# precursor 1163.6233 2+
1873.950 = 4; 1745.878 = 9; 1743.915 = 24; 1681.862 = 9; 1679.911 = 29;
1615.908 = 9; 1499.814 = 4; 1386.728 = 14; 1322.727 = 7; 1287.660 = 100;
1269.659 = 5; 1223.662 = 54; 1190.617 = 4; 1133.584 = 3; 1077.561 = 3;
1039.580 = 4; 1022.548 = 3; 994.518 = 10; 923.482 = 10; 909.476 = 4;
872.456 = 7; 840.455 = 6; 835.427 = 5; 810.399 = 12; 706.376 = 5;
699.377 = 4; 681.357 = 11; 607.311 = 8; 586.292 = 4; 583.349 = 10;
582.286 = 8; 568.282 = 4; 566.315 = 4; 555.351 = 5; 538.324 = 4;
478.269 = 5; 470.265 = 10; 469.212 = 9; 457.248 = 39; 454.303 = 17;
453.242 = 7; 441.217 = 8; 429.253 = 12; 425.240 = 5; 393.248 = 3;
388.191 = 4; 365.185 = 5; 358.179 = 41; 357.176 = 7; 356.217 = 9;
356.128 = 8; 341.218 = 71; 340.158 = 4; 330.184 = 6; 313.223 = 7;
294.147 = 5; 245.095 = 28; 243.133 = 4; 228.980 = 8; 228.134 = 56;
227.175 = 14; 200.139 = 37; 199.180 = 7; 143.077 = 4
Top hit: NILLEPM[Oxidation]IVPGGGAIEVELAM[Oxidation]K
Match probability: 99%
PTMs: oxidation on M7 and oxidation on M21 | Intensity explained: 80% | Backbone bonds with an ion: 15 of 21
Peak identities:
  199.180 int. IL-CO
  200.139 a2
  227.175 int. IL
  228.134 b2
  243.133 int. LE
  245.095 int. PM[Oxidation]
  294.147 y2
  313.223 a3
  340.158 int. PGGGA
  341.218 b3
  356.217 int. LLE
  358.179 int. PM[Oxidation]I
  365.185 y3
  453.242 int. PGGGAI
  454.303 b4
  457.248 int. PM[Oxidation]IV
  478.269 y4
  555.351 a5
  566.315 b5-NH3
  583.349 b5
  607.311 y5
  706.376 y6
  810.399 b7-NH3
  835.427 y7
  840.455 y17-CH4SO^2
  872.456 y17^2
  923.482 b8-NH3
  1022.548 b9-NH3
  1039.580 b9
  1133.584 y11
  1190.617 y12
  1223.662 y13-CH4SO
  1269.659 y13-H2O
  1287.660 y13
  1322.727 y14-CH4SO
  1386.728 y14
  1499.814 y15
  1679.911 y17-CH4SO
  1743.915 y17

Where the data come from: Conditions of this sample: organism: Metallosphaera javensis and Candidatus Micrarchaeota ARM-1; material: whole cells; treatment: co-culture with symbiont ARM-1. Proteins were cut into peptides with trypsin. Instrument: Orbitrap Exploris 480 (fragmentation by HCD).